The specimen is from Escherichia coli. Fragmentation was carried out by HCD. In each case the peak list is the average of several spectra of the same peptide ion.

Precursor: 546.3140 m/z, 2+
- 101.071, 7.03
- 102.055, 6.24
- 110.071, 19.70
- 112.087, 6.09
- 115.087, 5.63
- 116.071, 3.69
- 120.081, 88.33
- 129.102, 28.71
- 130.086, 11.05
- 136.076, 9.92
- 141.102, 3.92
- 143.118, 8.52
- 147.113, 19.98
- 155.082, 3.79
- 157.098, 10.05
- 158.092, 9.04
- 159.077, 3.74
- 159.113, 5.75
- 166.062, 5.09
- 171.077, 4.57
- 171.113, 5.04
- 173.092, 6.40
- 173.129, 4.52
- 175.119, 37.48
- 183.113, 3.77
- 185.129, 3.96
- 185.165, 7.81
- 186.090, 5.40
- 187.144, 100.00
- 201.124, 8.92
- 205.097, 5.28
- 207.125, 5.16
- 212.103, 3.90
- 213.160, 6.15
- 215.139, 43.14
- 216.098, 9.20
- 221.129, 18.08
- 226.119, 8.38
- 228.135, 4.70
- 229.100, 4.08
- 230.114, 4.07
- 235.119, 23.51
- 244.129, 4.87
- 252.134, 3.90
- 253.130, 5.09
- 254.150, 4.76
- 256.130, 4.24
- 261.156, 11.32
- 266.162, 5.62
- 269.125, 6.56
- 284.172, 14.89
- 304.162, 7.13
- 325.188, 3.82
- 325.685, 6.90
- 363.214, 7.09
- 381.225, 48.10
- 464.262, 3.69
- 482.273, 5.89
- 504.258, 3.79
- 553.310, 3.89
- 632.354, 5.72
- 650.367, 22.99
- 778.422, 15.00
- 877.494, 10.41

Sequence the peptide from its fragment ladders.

The precursor appears at m/z 546.3140 with charge 2+; its neutral mass is 1090.613 Da.

Reading the y ions from the C-terminus, with water plus a proton (19.018) as the start:
y1 147.113: +128.095 = K
y2 284.172: +137.059 = H
y3 381.225: +97.053 = P
y4 482.273: +101.048 = T
y5 553.310: +71.037 = A
y6 650.367: +97.057 = P
y? 778.422: +128.055 = a mass that would fit Q, or A + G
y? 877.494: +99.072 = V
Between the last y ion and the whole peptide (MH+): 214.13 = a mass that would fit L/I + T

What the steps support is {214.13}V{128.055}PATPHK; they leave the rest open.

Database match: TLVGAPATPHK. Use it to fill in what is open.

TL weighs 214.132, for the gap of 214.13.
GA weighs 128.059, for the gap of 128.055.
Its calculated mass is 1090.613 Da, and the precursor gives 1090.613.

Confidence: 0.99
Annotated peaks: Imm-H at 110.071; y1-H2O at 129.102; y1-NH3 at 130.086; y1 at 147.113; internal AT-H2O at 155.082; internal VG at 157.098; internal AT at 173.092; internal LV-CO at 185.165; a2 at 187.144; internal PH-CO at 207.125; internal LV at 213.160; b2 at 215.139; internal GAP at 226.119; internal VGA at 228.135; internal PH at 235.119; y2-H2O at 266.162; y2 at 284.172; internal VGAP at 325.188; y6++ at 325.685; y3-H2O at 363.214; y3 at 381.225; y4-H2O at 464.262; y4 at 482.273; internal PATPH at 504.258; y5 at 553.310; y6-H2O at 632.354; y6 at 650.367; y8 at 778.422; y9 at 877.494